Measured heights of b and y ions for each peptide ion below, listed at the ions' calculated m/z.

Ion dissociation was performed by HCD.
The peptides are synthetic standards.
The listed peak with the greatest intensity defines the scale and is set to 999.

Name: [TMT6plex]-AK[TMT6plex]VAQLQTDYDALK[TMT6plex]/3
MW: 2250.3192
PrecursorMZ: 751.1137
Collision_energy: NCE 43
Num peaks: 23
301.207 130 b1
329.736 190 b2^2
376.276 619 y1
379.270 290 b3^2
414.789 529 b4^2
478.818 999 b5^2
489.360 260 y2
535.360 240 b6^2
560.397 460 y3
599.390 200 b7^2
649.913 20 b8^2
658.465 190 b2
675.424 170 y4
707.427 130 b9^2
757.534 110 b3
828.571 130 b4
838.487 150 y5
846.472 50 b11^2
953.514 50 y6
956.629 120 b5
1054.562 50 y7
1069.713 40 b6
1182.620 20 y8

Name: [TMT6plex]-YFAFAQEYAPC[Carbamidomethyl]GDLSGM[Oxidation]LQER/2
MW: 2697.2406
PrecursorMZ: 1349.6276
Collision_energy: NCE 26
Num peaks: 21
175.119 166 y1
393.234 333 b1
432.220 55 y3
540.302 278 b2
545.304 55 y4
611.339 389 b3
749.361 111 y6
758.407 444 b4
829.445 389 b5
836.393 111 y7
949.477 444 y8
957.503 389 b6
1086.546 444 b7
1121.526 55 y10
1249.609 500 b8
1320.646 999 b9
1378.609 777 y12
1449.646 222 y13
1612.709 111 y14
1741.752 55 y15
1749.778 111 b13

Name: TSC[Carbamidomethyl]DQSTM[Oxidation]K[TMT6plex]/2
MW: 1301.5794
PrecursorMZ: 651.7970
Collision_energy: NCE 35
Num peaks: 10
189.087 240 b2
349.118 90 b3
376.276 999 y1
464.145 250 b4
523.311 539 y2
592.203 80 b5
624.359 649 y3
711.391 839 y4
839.449 200 y5
954.476 140 y6

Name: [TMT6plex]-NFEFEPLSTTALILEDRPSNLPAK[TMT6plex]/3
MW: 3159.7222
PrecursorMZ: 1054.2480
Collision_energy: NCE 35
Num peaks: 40
344.213 384 b1
376.276 384 y1
491.282 230 b2
544.366 615 y3
556.343 577 y8^2
613.856 154 y9^2
620.324 615 b3
657.450 115 y4
734.920 38 y11^2
767.393 346 b4
771.493 38 y5
791.462 38 y12^2
848.004 38 y13^2
883.522 38 y14^2
896.435 999 b5
934.046 38 y15^2
955.577 346 y7
984.570 38 y16^2
993.488 77 b6
1028.086 77 y17^2
1103.583 77 b17^2
1106.572 154 b7
1111.678 192 y8
1133.154 500 y19^2
1193.604 77 b8
1197.676 115 y20^2
1226.705 77 y9
1252.647 38 b20^2
1271.210 115 y21^2
1294.652 38 b9
1309.189 38 b21^2
1335.731 77 y22^2
1355.748 77 y10
1409.265 38 y23^2
1468.832 154 y11
1579.821 38 b12
1581.916 115 y12
1692.905 38 b13
1695.000 115 y13
1766.037 38 y14

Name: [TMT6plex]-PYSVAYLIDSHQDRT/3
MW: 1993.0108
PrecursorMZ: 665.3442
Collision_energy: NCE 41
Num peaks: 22
120.066 20 y1
276.167 310 y2
328.659 80 y5^2
372.175 50 y6^2
391.194 70 y3
429.689 30 y7^2
486.231 10 y8^2
490.286 170 b2
519.252 170 y4
577.318 589 b3
656.311 90 y5
676.387 619 b4
743.343 360 y6
747.424 999 b5
858.370 250 y7
910.487 310 b6
971.454 130 y8
1023.571 50 b7
1084.538 50 y9
1247.601 20 y10
1251.682 10 b9
1318.639 20 y11

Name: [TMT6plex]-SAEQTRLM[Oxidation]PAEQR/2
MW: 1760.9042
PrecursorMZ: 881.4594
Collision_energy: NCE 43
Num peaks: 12
175.119 569 y1
303.178 999 y2
317.202 200 b1
388.239 160 b2
432.220 30 y3
451.748 60 b6^2
508.290 30 b7^2
517.282 260 b3
600.310 300 y5
645.341 210 b4
746.388 130 b5
902.489 110 b6

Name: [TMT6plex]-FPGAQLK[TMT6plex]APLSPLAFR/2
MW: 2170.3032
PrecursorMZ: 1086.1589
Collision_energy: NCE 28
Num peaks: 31
175.119 96 y1
322.187 19 y2
377.239 442 b1
393.224 19 y3
531.313 19 b3
602.350 58 b4
603.361 96 y5
664.916 19 y10^2
690.393 58 y6
721.458 19 y11^2
730.409 77 b5
741.466 19 b10^2
784.982 38 b11^2
785.488 38 y12^2
821.006 19 y13^2
843.493 38 b6
890.050 38 b13^2
898.043 999 y15^2
900.530 211 y8
925.569 38 b14^2
971.567 192 y9
999.103 38 b15^2
1200.750 115 b7
1271.788 135 b8
1328.825 77 y10
1441.909 38 y11
1481.924 38 b10
1568.956 38 b11
1569.968 58 y12
1698.026 38 y14
1795.079 384 y15

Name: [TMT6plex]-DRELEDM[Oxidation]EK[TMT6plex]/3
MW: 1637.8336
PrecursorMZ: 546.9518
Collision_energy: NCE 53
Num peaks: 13
251.153 599 b2^2
315.674 466 b3^2
345.197 716 b1
372.216 183 b4^2
376.276 999 y1
436.737 433 b5^2
494.251 932 b6^2
501.298 100 b2
505.318 533 y2
630.341 83 b3
743.425 83 b4
872.468 67 b5
987.494 166 b6

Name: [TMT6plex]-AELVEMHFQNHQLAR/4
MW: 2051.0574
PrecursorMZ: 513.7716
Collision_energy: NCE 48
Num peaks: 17
175.119 220 y1
246.156 100 y2
301.207 270 b1
312.682 20 y5^2
359.240 150 y3
430.250 999 b2
487.299 150 y4
507.267 20 y8^2
520.276 20 b7^2
543.334 549 b3
624.358 70 y5
642.402 180 b4
738.401 60 y6
771.445 280 b5
866.459 60 y7
902.485 110 b6
1013.528 60 y8